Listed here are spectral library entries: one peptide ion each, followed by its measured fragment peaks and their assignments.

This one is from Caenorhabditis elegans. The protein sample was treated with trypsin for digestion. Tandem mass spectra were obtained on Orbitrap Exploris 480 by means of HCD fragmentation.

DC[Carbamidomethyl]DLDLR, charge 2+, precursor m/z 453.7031
120.080 235
129.101 326
130.086 237
133.060 769
136.075 107
147.058 86
147.112 360
159.075 174
173.128 159
175.119 175 y1+
199.071 96
199.180 95
201.122 162
203.102 95
207.112 144
218.149 343
227.066 117
248.069 110 a2+
259.039 87
276.064 223 b2+
288.202 999 y2+
300.081 89
312.155 89
391.091 130 b3+
403.228 198 y3+
418.264 207
516.308 277 y4+
529.303 86
530.304 88
547.308 131
548.310 179
559.309 141
590.344 138
604.345 195
631.338 900 y5+
659.340 125
672.399 85
703.425 165
715.378 101
786.409 324
Estimated probability: 99%

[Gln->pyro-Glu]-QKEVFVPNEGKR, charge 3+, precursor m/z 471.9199
120.080 817 F immonium
129.102 999
130.086 127
147.112 304
175.118 273 y1+
182.128 121
210.123 169
212.103 99 internal-PN
219.148 97
226.118 141
240.133 187 b2+
243.144 395
244.128 169
246.154 91
262.139 131
325.147 86
342.179 188 y6-NH3++
350.689 866 y6++
360.235 114 y3+
369.178 149 b3+
387.201 115
388.228 87
439.738 147
440.246 141 a4+
456.291 605
462.761 374
468.244 280 b4+
485.281 568
489.277 99 y4+
560.312 103
569.377 302
586.288 93 y5-NH3+
587.314 203 a5+
603.319 238 y5+
615.309 351 b5+
683.355 112
698.419 411
700.370 985 y6+
714.378 97 b6+
813.442 931
Estimated probability: 99%